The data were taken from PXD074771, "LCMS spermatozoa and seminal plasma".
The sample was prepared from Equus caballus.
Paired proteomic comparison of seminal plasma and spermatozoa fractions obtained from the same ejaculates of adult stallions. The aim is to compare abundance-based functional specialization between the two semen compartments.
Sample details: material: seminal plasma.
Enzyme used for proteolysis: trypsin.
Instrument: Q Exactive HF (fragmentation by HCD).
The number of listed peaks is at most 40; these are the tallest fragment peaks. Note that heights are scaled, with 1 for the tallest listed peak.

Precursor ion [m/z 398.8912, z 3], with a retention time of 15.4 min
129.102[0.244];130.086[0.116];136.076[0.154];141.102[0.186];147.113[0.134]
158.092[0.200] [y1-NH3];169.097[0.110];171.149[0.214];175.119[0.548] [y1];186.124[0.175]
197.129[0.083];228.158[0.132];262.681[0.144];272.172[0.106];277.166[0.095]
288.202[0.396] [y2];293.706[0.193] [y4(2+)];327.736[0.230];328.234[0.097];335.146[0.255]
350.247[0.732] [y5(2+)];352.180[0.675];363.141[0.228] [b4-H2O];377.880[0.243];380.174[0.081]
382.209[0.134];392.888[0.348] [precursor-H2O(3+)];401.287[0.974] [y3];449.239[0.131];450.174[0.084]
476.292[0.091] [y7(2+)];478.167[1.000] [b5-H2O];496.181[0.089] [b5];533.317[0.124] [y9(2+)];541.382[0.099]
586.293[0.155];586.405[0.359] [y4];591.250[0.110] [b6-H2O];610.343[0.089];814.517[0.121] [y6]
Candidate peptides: {"EGGHDIK(+57.02)IIR": "probable, 90%"}
Elemental formula: C51H87N17O16 | Precursor mass error: +0.1 ppm | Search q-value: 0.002 | Neutral mass: 1193.652 Da